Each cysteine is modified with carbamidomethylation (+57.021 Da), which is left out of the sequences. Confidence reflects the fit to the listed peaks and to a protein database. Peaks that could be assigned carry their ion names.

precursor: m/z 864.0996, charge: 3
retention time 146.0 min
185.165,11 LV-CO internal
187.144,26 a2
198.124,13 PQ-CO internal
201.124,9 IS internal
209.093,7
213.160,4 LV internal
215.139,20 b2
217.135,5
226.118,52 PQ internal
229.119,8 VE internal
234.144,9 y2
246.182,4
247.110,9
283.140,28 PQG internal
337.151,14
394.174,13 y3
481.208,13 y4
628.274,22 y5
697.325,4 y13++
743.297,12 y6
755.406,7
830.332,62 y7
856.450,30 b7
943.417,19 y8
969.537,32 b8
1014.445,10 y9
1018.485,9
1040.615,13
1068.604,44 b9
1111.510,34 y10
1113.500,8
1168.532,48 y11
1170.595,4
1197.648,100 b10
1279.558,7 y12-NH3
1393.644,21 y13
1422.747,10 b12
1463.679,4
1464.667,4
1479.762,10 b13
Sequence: TLVQREELVEPQGPAISDFSCSK
Match confidence: confident, 99%
Alternative assignments: none close
Molecular formula: C111H180N30O39S; Precursor error: +1.0 ppm; Bond coverage: 15 of 22; Organism: Homo sapiens; Neutral mass: 2589.277 Da

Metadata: The sample analysed here came from Homo sapiens. The sample: material: cell line; strain: HEYA8. Digestion of the proteins employed trypsin. The fragmentation method was HCD.